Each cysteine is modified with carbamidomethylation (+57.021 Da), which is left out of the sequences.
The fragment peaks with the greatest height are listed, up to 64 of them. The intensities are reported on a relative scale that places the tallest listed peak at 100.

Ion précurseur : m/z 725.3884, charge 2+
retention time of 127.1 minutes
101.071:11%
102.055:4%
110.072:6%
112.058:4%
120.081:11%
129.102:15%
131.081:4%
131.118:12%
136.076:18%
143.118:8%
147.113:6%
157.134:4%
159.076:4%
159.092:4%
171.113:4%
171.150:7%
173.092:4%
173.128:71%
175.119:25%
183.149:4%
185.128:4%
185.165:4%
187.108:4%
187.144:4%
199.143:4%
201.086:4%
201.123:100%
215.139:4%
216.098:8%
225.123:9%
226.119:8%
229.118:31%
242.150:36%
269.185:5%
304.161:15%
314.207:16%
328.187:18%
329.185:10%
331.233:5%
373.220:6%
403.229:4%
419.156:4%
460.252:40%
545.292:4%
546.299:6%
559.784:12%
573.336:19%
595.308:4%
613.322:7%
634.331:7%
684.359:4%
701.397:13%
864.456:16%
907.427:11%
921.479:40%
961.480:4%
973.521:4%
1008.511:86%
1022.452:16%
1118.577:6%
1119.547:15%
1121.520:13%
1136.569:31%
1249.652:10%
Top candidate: SLLQSGYQIGVER
Probability: 0.99
Mods: none; Molecular formula: C63H104N18O21; Theoretical neutral mass: 1448.7623 Da; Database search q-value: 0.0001; Residues the ladder does not order: S1-L2
Peak assignments: immonium Q at 101.071; immonium E at 102.055; immonium Y at 136.076; int. IG-CO at 143.118; int. IG at 171.113; a2 at 173.128; y1 at 175.119; b2 at 201.123; int. QS at 216.098; int. VE at 229.118; int. LQ at 242.150; y2 at 304.161; b3 at 314.207; y3 at 403.229; y4 at 460.252; y10-H2O^2+ at 559.784; y5 at 573.336; y6 at 701.397; y7 at 864.456; y8 at 921.479; y9 at 1008.511; y10-NH3 at 1119.547; y10 at 1136.569; y11 at 1249.652

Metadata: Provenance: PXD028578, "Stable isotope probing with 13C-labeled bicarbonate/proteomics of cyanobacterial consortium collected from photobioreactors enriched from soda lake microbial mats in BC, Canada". Experimental condition: organism: cyanobacterial consortium (Candidatus Phormidium alkaliphilum with heterotrophic bacteria); material: cell pellet; treatment: 13C-bicarbonate (2% 13C); setting: stirred photobioreactor, 16:8 h light:dark. Proteolytic enzyme: trypsin. Spectra were recorded on Q Exactive using HCD fragmentation.